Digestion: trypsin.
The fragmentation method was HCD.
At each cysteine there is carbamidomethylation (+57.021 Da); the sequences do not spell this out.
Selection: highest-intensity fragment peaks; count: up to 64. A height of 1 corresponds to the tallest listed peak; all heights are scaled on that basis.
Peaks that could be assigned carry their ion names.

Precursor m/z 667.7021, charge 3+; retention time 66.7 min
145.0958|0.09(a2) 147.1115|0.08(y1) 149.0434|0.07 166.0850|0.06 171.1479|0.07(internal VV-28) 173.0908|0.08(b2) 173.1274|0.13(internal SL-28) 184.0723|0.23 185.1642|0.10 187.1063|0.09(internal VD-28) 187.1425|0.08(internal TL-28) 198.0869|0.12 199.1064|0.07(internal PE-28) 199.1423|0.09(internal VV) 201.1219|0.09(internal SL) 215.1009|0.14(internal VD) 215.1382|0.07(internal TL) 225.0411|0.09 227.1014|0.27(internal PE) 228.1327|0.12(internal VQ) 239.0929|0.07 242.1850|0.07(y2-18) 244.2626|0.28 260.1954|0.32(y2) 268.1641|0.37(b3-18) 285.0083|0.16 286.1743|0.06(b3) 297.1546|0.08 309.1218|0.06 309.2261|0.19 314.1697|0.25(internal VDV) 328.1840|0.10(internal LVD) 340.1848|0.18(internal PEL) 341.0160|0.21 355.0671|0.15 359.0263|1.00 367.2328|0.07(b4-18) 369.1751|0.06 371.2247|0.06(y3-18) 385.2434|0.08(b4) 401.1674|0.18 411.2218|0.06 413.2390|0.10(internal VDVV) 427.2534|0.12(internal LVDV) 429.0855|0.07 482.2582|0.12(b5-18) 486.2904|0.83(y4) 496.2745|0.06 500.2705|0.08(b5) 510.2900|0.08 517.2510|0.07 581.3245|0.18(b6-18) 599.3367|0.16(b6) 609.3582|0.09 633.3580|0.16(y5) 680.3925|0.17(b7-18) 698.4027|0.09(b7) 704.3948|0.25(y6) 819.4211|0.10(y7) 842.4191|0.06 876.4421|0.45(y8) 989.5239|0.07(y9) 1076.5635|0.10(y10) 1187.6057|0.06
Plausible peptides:
1) ATLVDVVVQSLGDAFPELK, probability 99%
Modifications: none; Elemental formula: C91H149N21O29; Error: +0.7 ppm; Bonds covered: 15 of 18; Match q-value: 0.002; Specificity: one end was not made by the enzyme; Order not fixed by the main ion series: A1-T2, V8-Q9, P16-E17